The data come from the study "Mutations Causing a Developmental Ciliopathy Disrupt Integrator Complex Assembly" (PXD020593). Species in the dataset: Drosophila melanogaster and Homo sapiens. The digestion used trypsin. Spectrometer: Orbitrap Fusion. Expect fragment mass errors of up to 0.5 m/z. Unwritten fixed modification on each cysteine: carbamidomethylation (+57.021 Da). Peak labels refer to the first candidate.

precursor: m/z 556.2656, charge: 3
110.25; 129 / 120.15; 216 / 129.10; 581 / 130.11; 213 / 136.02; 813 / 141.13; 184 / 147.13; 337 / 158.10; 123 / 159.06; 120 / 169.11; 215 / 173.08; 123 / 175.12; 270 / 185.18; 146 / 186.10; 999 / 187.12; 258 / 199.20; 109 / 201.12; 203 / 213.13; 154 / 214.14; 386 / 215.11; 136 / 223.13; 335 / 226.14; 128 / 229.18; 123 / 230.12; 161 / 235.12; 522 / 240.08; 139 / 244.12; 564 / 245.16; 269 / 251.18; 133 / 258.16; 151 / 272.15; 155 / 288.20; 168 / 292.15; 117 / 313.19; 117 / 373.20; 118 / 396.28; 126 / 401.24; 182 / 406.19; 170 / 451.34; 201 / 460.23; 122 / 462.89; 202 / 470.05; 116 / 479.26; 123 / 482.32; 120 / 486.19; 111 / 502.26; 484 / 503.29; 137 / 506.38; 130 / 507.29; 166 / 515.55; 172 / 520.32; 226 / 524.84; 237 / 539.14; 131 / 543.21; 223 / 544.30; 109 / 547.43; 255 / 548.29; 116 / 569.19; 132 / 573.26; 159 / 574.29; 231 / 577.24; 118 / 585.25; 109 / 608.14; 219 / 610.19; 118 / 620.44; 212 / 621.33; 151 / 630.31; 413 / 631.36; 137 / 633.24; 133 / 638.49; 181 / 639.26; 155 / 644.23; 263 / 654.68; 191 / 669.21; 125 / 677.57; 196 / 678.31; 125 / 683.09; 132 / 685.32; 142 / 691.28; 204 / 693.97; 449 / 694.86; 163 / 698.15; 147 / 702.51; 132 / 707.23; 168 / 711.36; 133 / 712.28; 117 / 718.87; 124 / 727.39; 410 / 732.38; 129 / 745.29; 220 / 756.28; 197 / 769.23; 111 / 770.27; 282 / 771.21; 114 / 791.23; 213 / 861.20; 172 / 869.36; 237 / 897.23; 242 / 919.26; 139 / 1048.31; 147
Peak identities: 175.12 = y1 +R | 406.19 = y4 +SSG | 543.21 = y5 +H | 644.23 = y6 +T | 791.23 = y7 +F | 396.28 = y7++ | 460.23 = y8++ +Q | 1048.31 = y9 +E | 524.84 = y9++ | 574.29 = y10++ +V | 520.32 = b4 | 214.14 = y2-H2O | 693.97 = y12-H2O++ | 373.20 = b3-H2O | 502.26 = b4-H2O | 235.12 = a2 | 110.25 = Imm-H | 120.15 = Imm-F | 136.02 = Imm-Y | 503.29 = b4-H2O 13C
Proposed peptide: VYQEVEQFTHSSGR, secure
PTMs: none | Calculated mass: 1665.7747 Da | Precursor mass error: +0.2 ppm | Species: Drosophila melanogaster | Precursor neutral mass: 1665.775 Da | Stretches of unproven order: V1-E4, S11-G13